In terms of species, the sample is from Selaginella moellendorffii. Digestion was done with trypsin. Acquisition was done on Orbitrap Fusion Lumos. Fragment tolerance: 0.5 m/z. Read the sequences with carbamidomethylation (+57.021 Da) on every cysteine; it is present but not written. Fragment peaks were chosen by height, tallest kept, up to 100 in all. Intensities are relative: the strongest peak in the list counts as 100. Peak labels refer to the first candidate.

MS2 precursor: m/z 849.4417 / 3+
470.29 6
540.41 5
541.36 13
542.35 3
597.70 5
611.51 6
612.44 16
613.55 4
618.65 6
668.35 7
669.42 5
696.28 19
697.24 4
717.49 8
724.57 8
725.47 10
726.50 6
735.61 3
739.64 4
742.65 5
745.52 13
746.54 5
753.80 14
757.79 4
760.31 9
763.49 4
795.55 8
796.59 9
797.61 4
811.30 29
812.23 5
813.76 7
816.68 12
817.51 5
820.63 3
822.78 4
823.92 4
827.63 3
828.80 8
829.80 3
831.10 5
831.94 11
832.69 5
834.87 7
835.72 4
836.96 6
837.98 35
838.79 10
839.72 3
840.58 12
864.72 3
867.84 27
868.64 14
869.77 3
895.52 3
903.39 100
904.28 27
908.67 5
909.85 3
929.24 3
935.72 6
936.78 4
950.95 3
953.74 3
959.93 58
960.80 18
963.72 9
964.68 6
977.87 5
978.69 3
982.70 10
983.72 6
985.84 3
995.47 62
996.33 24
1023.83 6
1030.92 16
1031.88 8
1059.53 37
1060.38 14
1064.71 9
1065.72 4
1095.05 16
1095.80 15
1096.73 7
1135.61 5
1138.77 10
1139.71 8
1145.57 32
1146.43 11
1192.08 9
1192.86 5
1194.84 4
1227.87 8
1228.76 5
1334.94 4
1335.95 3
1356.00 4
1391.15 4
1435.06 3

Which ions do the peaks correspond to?
y6	668.35
y9 +NEA	982.70
y10 +I	1095.80
y13++ +PVV	696.28
y14++ +D	753.80
y15++ +D	811.30
y16++ +L	867.84
y17++ +A	903.39
y18++ +I	959.93
y19++ +A	995.47
y21++ +GA	1059.53
y22++ +A	1095.05
y23++ +T	1145.57
b15-H2O++	717.49
b6-NH3 or y15+++	541.36
y20++ or b21-H2O++	1030.92
y9 iso1	983.72
y10 iso1	1096.73

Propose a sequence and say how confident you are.
QETAGAAIALDDPVVINEAAEHALK (prob. 99%)

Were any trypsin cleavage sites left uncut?
No.

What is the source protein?
Cysteine proteinase inhibitor (SELMODRAFT_418098, D8S4N5), residues 96 to 120.

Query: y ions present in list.
y6, y9, y10, y13, y14, y15, y16, y17, y18, y19, y21, y22 and y23.